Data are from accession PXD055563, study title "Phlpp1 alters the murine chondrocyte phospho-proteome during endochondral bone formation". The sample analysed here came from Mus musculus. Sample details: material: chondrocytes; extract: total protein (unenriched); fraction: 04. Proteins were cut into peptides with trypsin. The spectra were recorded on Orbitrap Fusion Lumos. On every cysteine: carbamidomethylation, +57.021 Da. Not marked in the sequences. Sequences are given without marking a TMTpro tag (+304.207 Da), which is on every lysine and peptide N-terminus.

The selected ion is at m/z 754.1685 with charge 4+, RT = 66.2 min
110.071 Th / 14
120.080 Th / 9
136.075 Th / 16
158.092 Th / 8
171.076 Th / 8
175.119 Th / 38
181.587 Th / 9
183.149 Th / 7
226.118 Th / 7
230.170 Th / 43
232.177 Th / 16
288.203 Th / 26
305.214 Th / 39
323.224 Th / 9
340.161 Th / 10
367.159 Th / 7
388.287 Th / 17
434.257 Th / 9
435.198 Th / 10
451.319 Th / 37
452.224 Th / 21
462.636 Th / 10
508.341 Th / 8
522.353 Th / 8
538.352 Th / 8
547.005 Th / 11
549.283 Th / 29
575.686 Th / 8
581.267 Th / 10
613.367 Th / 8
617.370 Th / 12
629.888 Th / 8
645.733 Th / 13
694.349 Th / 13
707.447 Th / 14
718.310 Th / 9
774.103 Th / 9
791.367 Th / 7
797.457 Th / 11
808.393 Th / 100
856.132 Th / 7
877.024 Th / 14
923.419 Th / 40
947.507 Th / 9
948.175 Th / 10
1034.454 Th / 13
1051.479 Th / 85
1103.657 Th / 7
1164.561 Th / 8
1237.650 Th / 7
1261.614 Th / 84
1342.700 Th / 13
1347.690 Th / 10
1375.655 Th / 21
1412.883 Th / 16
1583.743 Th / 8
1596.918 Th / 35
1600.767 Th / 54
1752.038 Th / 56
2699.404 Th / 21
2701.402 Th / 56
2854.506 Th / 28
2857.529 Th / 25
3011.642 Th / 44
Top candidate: EDKKPQNPIQDNLENYR
P(correct): 0.99
Modifications: only the fixed ones | Measured neutral mass: 3012.645 Da
Fragment annotation:
  808.393 y6
  1051.479 y8
  1261.614 y10
  1600.767 y13
  923.419 y7
  305.214 cleaved tag
  175.119 y1
  549.283 b2
  1375.655 y11
  452.224 y3
  136.075 Imm-Y
  877.024 b7^2+
  707.447 b4^2+
  1034.454 y8-NH3
  694.349 y5
  617.370 b8^3+
  547.005 b6^3+
  340.161 internal PQN
  581.267 y4
  435.198 y3-NH3
  774.103 b12^3+
  434.257 b1
  1583.743 y13-NH3
  158.092 y1-NH3
  1164.561 y9
  226.118 internal PQ
  791.367 y6-NH3